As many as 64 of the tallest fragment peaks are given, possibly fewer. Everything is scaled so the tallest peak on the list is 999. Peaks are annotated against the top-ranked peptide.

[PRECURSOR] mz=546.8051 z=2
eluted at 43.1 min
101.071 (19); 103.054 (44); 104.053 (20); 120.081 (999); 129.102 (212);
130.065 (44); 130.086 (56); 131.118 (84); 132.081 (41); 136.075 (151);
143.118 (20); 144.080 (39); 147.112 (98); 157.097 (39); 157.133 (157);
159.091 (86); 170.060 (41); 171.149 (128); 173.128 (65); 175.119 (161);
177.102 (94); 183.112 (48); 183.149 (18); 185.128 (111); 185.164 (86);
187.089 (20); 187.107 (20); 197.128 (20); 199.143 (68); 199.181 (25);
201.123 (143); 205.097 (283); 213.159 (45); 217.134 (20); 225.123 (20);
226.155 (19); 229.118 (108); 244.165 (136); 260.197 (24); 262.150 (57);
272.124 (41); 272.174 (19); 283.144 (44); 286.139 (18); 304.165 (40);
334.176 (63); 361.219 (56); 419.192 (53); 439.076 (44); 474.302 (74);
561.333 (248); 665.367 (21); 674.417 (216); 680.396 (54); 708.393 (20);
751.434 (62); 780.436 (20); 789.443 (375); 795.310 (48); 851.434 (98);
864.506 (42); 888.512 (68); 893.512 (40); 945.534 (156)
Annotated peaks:
  175.119 y1 +R
  262.150 y2 +S
  361.219 y3 +V
  474.302 y4 +L
  561.333 y5 +S
  674.417 y6 +L
  789.443 y7 +D
  888.512 y8 +V
  945.534 y9 +G
  205.097 b2 +FG
  304.165 b3 +V
  419.192 b4 +D
  187.089 b2-H2O
  177.102 a2
  129.102 internal GV-CO
  157.097 internal GV
  173.128 internal LS-CO
  183.112 internal LS-H2O
  185.164 internal LV-CO
  187.107 internal VS
  201.123 internal LS
  213.159 internal LV
  229.118 internal DL
  272.124 internal GVD
  120.081 imm. F
Best match: FGVDLSLVSR
Assignment confidence: 0.99
Alternative assignments: none in contention
Mods: none | Elemental formula: C49H81N13O15 | Calculated monoisotopic mass: 1091.5975 Da | Error: -1.7 ppm | Explained intensity: 64% | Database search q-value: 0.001 | Measured neutral mass: 1091.596 Da

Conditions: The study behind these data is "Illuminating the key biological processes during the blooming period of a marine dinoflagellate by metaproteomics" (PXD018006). The sample was obtained from Prorocentrum donghaiense. Conditions of this sample: material: cells (field phytoplankton); setting: coastal sea, dinoflagellate bloom area; extract: tryptic peptides, high-pH reversed-phase fraction. Cleaved with trypsin. MS instrument: Q Exactive HF | fragmentation: HCD.